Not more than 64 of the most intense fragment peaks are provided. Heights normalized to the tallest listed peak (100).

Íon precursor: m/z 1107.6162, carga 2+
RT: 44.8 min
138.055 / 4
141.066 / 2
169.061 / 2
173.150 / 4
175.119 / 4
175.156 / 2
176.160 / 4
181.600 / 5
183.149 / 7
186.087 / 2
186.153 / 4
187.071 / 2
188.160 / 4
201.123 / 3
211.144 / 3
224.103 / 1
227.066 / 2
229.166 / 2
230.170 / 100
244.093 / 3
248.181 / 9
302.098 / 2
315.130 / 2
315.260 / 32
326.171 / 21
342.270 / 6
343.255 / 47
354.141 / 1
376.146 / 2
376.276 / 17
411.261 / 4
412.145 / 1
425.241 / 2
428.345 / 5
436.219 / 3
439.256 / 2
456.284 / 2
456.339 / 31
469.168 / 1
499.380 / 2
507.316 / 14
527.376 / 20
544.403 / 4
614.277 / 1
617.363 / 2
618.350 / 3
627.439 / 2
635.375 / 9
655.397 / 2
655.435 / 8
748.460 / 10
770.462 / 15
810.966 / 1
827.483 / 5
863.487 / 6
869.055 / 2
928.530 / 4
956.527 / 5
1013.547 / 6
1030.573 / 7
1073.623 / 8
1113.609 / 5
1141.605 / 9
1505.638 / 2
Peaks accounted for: y1+ +K[TMT6plex] at 376.276; y2+ +M at 507.316; y3+ +Q at 635.375; y4+ +I at 748.460; y5+ +D at 863.487; y7+ +PI at 1073.623; b1+ +[TMT6plex]-I at 343.255; b2+ +L at 456.339; b3+ +A at 527.376; b4+ +Q at 655.435; b5+ +D at 770.462; b6+ +G at 827.483; b7+ +E at 956.527; b8+ +G at 1013.547; b9+ +Q at 1141.605; y3-H2O+ at 617.363; y3-NH3+ at 618.350; a1+ at 315.260; a2+ at 428.345; a3+ at 499.380; a4+ at 627.439; a7+ at 928.530; a9+ at 1113.609; int GE-H2O at 169.061; int PI-CO at 183.149; int GQ at 186.087; int GE at 187.071; int PI at 211.144; int QD at 244.093; int DGE at 302.098; int AQD at 315.130; int PID at 326.171; int PIDI at 439.256; whole tag at 230.170
Putative peptide: [TMT6plex]-ILAQDGEGQPIDIQMK[TMT6plex], 0.99
Modifications: a TMT 6/10/11-plex tag on the N-terminus and a TMT 6/10/11-plex tag on K16; Intensity explained: 82%; Observed mass: 2213.218 Da; Residues whose order the peaks leave open: P10-I11

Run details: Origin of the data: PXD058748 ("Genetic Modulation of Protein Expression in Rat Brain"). Derived from Rattus norvegicus. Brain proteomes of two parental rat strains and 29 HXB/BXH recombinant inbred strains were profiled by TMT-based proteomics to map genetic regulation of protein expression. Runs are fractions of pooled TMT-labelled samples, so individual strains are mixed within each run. Sample conditions: material: whole brain. For digestion, trypsin was used. Instrument: Orbitrap Fusion (fragmentation by HCD).